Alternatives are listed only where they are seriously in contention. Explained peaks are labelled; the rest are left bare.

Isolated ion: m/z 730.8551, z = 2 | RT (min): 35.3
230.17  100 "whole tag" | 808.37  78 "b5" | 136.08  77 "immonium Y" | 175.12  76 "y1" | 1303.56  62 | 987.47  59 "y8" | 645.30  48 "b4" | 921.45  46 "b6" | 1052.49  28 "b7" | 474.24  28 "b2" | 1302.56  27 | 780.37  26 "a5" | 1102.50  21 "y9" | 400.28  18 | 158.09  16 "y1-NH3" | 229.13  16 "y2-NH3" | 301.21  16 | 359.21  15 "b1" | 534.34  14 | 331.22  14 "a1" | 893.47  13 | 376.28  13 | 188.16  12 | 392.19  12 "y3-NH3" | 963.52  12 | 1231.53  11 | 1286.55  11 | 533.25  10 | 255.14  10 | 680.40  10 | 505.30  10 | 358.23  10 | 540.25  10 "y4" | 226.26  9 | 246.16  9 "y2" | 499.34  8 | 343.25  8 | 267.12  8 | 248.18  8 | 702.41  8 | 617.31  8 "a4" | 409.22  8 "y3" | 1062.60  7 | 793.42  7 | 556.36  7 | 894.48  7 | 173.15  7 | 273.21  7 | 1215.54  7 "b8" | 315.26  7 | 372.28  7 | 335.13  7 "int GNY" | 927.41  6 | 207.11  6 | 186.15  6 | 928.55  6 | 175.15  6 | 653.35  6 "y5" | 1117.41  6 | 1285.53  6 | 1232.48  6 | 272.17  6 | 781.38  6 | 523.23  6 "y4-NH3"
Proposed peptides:
* [TMT6plex]-EN[Deamidated]GNYIMYAR, 0.99
PTMs: a TMT 6/10/11-plex tag on the N-terminus and deamidation on N2
Elemental formula: C61[13C]4H98N15[15N]O20S
Calculated monoisotopic mass: 1459.6969 Da
Explained intensity: 63%
Backbone bonds with an ion: 8 of 9
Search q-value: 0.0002
Protein match: Disintegrin and metalloproteinase domain-containing protein 10 (ADAM10, O14672)
Position in protein: 411-420
Organism: Homo sapiens
Residues whose order the peaks leave open: G3-N4

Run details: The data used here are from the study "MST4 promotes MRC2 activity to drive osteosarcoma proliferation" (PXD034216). The sample material stems from Homo sapiens. Conditions of this sample: strain: SaOS-2; material: osteosarcoma cells; tmt mix: MST4 overexpression and empty vector control, three replicates each. Enzymatic digestion was performed using trypsin. Recorded with HCD fragmentation (instrument: Orbitrap Fusion).